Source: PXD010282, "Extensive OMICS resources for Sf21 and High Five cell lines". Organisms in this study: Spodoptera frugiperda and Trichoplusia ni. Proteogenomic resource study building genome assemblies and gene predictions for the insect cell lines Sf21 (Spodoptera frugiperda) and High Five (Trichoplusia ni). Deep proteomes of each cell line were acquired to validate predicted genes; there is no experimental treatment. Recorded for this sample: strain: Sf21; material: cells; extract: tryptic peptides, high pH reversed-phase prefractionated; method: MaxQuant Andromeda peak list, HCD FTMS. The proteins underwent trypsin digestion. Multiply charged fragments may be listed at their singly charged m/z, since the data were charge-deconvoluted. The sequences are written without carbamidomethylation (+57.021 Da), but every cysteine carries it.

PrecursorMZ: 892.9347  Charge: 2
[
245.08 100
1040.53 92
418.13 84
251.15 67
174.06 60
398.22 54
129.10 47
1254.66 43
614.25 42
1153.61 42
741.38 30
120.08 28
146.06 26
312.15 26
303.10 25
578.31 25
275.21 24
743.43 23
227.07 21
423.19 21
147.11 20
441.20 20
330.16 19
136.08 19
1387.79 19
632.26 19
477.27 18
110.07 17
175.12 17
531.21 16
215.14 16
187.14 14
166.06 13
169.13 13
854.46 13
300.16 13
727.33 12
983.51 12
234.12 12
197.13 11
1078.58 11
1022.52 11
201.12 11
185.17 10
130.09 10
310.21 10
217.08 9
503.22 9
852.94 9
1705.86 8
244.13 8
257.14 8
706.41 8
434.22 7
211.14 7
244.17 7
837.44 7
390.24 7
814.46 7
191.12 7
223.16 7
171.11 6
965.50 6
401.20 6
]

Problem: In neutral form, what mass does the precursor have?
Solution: First m/z − 1.00728, then × 2: 1783.855 Da.

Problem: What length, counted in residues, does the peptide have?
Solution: The peptide has 15 residues.

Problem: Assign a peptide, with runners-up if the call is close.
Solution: (ac)-MEDLTIGEIYTSDKK [0.99]

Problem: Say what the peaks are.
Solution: 147.11 (y1 +K), 275.21 (y2 +K), 390.24 (y3 +D), 477.27 (y4 +S), 578.31 (y5 +T), 741.38 (y6 +Y), 854.46 (y7 +I), 983.51 (y8 +E), 1040.53 (y9 +G), 1153.61 (y10 +I), 1254.66 (y11 +T), 174.06 (b1 +(ac)-M), 303.10 (b2 +E), 418.13 (b3 +D), 531.21 (b4 +L), 632.26 (b5 +T), 129.10 (y1-18), 130.09 (y1-17), 837.44 (y7-17), 965.50 (y8-18), 1022.52 (y9-18), 614.25 (b5-18), 727.33 (b6-18), 146.06 (a1), 503.22 (a4), 171.11 (int IG), 187.14 (int LT-28), 197.13 (int LT-18), 215.14 (int LT), 217.08 (int ED-28), 227.07 (int ED-18), 244.13 (int DK), 245.08 (int ED), 300.16 (int IGE), 312.15 (int DLT-18), 330.16 (int DLT), 401.20 (int TIGE), 136.08 (Y immonium)

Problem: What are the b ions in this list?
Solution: b1, b2, b3, b4 and b5.